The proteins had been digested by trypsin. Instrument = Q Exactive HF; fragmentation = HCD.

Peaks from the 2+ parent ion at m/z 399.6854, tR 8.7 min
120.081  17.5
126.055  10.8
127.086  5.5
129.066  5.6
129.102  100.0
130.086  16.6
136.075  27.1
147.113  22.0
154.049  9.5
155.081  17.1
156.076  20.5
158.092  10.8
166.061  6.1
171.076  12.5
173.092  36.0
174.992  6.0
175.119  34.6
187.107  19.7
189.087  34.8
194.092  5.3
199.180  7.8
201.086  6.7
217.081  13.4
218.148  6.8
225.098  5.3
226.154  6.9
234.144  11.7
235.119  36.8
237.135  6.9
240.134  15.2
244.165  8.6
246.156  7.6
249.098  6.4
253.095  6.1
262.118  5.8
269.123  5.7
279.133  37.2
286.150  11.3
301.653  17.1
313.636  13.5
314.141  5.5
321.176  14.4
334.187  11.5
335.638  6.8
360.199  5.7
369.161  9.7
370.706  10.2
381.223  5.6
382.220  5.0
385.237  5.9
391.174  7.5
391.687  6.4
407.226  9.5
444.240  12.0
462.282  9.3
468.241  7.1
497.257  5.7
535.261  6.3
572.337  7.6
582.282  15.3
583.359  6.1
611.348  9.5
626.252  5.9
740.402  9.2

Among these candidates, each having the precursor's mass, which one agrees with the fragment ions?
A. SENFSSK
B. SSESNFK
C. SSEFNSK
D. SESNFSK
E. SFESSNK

Best fit: A
Totals of matched b and y ions: 6 for A, 1 for B, 2 for C, 4 for D and 1 for E.

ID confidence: good, 95%
Peak identities:
mz,ion
147.11,y1 +K
234.14,y2 +S
321.18,y3 +S
468.24,y4 +F
582.28,y5 +N
217.08,b2 +SE
129.10,y1-H2O
130.09,y1-NH3
189.09,a2
391.17,prec-NH3(2+)
120.08,imm(F)